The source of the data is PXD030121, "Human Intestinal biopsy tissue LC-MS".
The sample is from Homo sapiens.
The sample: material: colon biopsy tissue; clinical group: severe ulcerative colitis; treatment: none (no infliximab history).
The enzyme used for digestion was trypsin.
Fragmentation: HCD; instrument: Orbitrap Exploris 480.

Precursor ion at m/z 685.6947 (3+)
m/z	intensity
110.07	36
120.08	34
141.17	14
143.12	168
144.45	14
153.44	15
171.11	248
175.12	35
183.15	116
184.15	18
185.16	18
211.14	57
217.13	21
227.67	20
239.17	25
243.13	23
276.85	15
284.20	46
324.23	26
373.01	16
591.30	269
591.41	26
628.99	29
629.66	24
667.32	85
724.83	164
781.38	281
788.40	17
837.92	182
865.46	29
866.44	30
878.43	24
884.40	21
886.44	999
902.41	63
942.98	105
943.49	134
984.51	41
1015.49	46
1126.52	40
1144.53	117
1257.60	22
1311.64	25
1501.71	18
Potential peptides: {"AVLPLLDAQQPC(cam)YLLYR, carrying a sodium ion in place of a proton (+21.982 Da) at an undetermined site": "fairly high"}
Species: Homo sapiens
Matched peaks:
a2: 143.12
b2: 171.11
y1: 175.12
internal-LP-CO: 183.15
internal-LP-CO iso1: 184.15
internal-LP: 211.14
b3: 284.20
internal-LPL: 324.23
y14+++: 591.30
y11++: 724.83
y12++: 781.38
y13++: 837.92
y14++: 886.44
y15++: 942.98
y15++ iso1: 943.49
y7: 984.51
y10: 1311.64